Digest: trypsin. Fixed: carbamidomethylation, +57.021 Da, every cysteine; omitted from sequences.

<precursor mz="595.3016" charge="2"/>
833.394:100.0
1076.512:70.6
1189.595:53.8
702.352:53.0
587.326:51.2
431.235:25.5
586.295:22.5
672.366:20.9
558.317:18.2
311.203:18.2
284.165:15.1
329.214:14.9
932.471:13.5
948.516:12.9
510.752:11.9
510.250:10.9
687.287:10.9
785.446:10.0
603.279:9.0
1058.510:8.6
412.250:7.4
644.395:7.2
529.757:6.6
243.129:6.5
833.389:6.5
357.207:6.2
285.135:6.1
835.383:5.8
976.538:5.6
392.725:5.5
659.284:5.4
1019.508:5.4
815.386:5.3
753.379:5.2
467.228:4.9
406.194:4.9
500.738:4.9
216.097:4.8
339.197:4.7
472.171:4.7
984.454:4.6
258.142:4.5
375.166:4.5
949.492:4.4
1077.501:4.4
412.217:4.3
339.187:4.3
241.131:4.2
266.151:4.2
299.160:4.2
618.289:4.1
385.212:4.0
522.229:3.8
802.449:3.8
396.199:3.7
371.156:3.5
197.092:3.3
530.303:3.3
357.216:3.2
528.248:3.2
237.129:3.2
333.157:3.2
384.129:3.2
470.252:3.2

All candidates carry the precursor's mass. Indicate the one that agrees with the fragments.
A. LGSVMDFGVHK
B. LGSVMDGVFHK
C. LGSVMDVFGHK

Chosen: B (LGSVMDGVFHK).

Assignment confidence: 99%
Explained peaks:
m/z 258.142: b3
m/z 284.165: y2
m/z 285.135: int. FH
m/z 329.214: a4
m/z 339.197: b4-H2O
m/z 357.216: b4
m/z 375.166: int. GSVM
m/z 431.235: y3
m/z 470.252: b5-H2O
m/z 510.250: y9++
m/z 510.752: y9++ 13C
m/z 529.757: y10-H2O++
m/z 530.303: y4
m/z 586.295: parent-H2O++
m/z 587.326: y5
m/z 603.279: b6
m/z 702.352: y6
m/z 815.386: y7-H2O
m/z 833.394: y7
m/z 932.471: y8
m/z 1019.508: y9
m/z 1058.510: y10-H2O
m/z 1076.512: y10
m/z 1189.595: parent